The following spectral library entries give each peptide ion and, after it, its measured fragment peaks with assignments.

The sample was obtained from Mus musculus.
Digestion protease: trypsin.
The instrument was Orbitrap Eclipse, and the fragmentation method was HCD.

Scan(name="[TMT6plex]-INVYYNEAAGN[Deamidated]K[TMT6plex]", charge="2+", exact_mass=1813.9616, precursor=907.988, MZ=np.array([110.071, 136.076, 173.150, 175.119, 175.156, 176.160, 181.577, 186.124, 186.153, 188.160, 214.119, 228.134, 229.167, 229.186, 230.170, 244.093, 248.181, 273.212, 278.113, 299.139, 313.244, 315.130, 315.259, 327.133, 330.270, 331.254, 342.270, 343.254, 376.276, 377.182, 407.156, 412.275, 413.307, 429.302, 441.177, 457.297, 458.281, 491.302, 528.370, 548.324, 556.365, 619.361, 690.398, 691.434, 719.428, 819.441, 854.496, 855.499, 882.491, 933.483, 996.533, 997.534, 1096.547, 1097.554, 1098.582, 1125.575, 1126.577, 1197.616, 1260.611, 1473.719]), I=np.array([0.02, 0.07, 0.04, 0.01, 0.02, 0.04, 0.01, 0.04, 0.05, 0.09, 0.03, 0.01, 0.02, 0.02, 1.00, 0.03, 0.03, 0.01, 0.02, 0.02, 0.01, 0.02, 0.18, 0.01, 0.01, 0.01, 0.01, 0.19, 0.23, 0.03, 0.02, 0.01, 0.02, 0.06, 0.01, 0.40, 0.02, 0.02, 0.16, 0.07, 0.14, 0.04, 0.03, 0.04, 0.09, 0.02, 0.01, 0.01, 0.03, 0.02, 0.02, 0.03, 0.01, 0.02, 0.01, 0.02, 0.03, 0.01, 0.02, 0.01]), ann=["", "imm Y", "", "", "", "", "", "NV-CO internal", "", "", "NV internal", "", "", "", "whole tag", "NE internal", "", "", "YN internal", "YY-CO internal", "", "NEA internal", "a1", "YY internal", "", "", "", "b1", "y1", "NVY internal", "YNE internal", "", "", "a2", "YYN internal", "b2", "", "y2", "a3", "y3", "b3", "y4", "y5", "a4", "b4", "y6", "a5", "a5 13C", "b5", "y7", "b6", "", "y8", "y8 13C", "", "b7", "", "", "", ""])
Chance of being right: 99%

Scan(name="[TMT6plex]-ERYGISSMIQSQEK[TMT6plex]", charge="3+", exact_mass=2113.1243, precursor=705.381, MZ=np.array([110.071, 120.081, 136.076, 169.133, 173.149, 175.119, 176.159, 181.572, 186.153, 188.159, 230.170, 247.197, 248.181, 250.136, 273.212, 275.192, 301.207, 301.243, 328.655, 343.254, 359.213, 376.276, 390.201, 402.189, 410.747, 454.263, 473.292, 487.308, 497.779, 502.772, 505.318, 511.777, 527.260, 539.339, 562.340, 563.300, 577.298, 612.355, 616.351, 619.361, 633.377, 656.303, 684.419, 698.370, 716.414, 718.372, 720.409, 723.402, 798.434, 803.371, 831.447, 848.469, 913.462, 935.497, 987.511, 994.552, 1005.522, 1022.546, 1109.579, 1110.584, 1125.591, 1153.586, 1238.675, 1252.659]), I=np.array([0.10, 0.08, 0.07, 0.05, 0.06, 0.05, 0.06, 0.06, 0.05, 0.08, 1.00, 0.03, 0.09, 0.05, 0.18, 0.04, 0.21, 0.04, 0.12, 0.04, 0.05, 0.49, 0.05, 0.06, 0.04, 0.04, 0.04, 0.04, 0.15, 0.04, 0.14, 0.10, 0.06, 0.05, 0.04, 0.13, 0.10, 0.11, 0.05, 0.05, 0.05, 0.07, 0.07, 0.04, 0.05, 0.11, 0.16, 0.08, 0.09, 0.04, 0.09, 0.06, 0.04, 0.05, 0.04, 0.07, 0.06, 0.09, 0.06, 0.08, 0.17, 0.07, 0.09, 0.04]), ann=["", "", "imm Y", "", "", "", "", "", "", "", "whole tag", "", "", "", "", "", "", "", "", "", "b1", "y1", "", "", "", "", "", "y2-H2O", "", "b7-H2O++", "y2", "b7++", "", "", "", "", "b8++", "", "y3-NH3", "", "y3", "", "", "", "", "b4-NH3", "y4", "", "", "", "", "", "", "", "", "a7", "b7-NH3", "b7", "", "", "a8", "b8", "", ""])
Chance of being right: 99%

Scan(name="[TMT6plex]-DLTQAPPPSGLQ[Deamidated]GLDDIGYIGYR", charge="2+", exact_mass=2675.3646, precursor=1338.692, MZ=np.array([136.076, 158.092, 167.118, 175.119, 176.159, 181.569, 181.576, 186.153, 188.159, 193.097, 195.113, 201.123, 221.092, 224.103, 230.170, 242.113, 248.180, 273.212, 282.144, 286.139, 321.156, 327.202, 334.176, 339.166, 345.197, 355.198, 376.275, 378.177, 395.203, 424.255, 430.286, 452.250, 458.281, 469.277, 491.261, 508.287, 515.302, 515.338, 531.333, 541.318, 558.344, 559.328, 576.355, 580.308, 615.365, 641.381, 643.362, 659.392, 669.376, 687.386, 728.371, 730.429, 758.423, 841.455, 865.440, 883.416, 956.482, 980.467, 1078.521, 1241.614, 1242.615, 1724.862, 1821.915, 1918.965]), I=np.array([0.23, 0.06, 0.06, 0.24, 0.08, 0.06, 0.29, 0.05, 0.06, 0.13, 0.05, 0.05, 0.05, 0.05, 0.67, 0.10, 0.07, 0.23, 0.07, 0.06, 0.08, 0.08, 0.11, 0.08, 1.00, 0.06, 0.13, 0.12, 0.11, 0.09, 0.27, 0.12, 0.50, 0.05, 0.05, 0.06, 0.14, 0.05, 0.14, 0.23, 0.06, 0.56, 0.22, 0.05, 0.07, 0.05, 0.10, 0.37, 0.23, 0.71, 0.11, 0.11, 0.24, 0.54, 0.05, 0.05, 0.31, 0.11, 0.05, 0.09, 0.10, 0.07, 0.07, 0.07]), ann=["imm Y", "y1-NH3", "PP-CO internal", "y1", "", "", "", "", "", "GY-CO internal", "PP internal", "", "GY internal", "PSG-H2O internal", "whole tag", "PSG internal", "", "", "PPS internal", "GLD internal", "y2-NH3", "", "IGY internal", "PPSG internal", "b1", "PSGL internal", "", "y3-NH3", "y3", "", "a2", "PPSGL internal", "b2", "", "y4-NH3", "y4", "", "", "a3", "b3-H2O", "", "b3", "", "", "", "", "", "a4", "b4-H2O", "b4", "y6", "a5", "b5", "y7", "", "", "y8", "", "", "y11", "y11 13C", "y16", "y17", "y18"])
Chance of being right: 90%